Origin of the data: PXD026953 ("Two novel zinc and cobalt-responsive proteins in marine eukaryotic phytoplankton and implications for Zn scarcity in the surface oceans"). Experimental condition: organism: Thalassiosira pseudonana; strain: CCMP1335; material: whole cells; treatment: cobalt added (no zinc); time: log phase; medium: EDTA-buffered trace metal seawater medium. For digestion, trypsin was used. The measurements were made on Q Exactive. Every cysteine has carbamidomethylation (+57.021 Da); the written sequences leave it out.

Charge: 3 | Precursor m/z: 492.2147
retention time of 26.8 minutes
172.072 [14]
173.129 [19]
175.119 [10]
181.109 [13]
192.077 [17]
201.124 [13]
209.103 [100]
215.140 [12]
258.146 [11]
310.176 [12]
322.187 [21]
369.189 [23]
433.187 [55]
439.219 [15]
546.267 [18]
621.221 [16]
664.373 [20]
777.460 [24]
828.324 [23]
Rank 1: RM[Oxidation]EITCDNEYK - 0.99
Modifications: oxidation on M2
Molecular formula: C59H95N17O23S2
Error: -0.4 ppm
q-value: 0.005
Observed mass: 1473.622 Da
Residues the ladder does not order: R1-E3, C6-N8, Y10-K11
Interpreted peaks: y2 = 310.176, b3-CH4SO = 369.189, b3 = 433.187, y3 = 439.219, b4 = 546.267, y6 = 828.324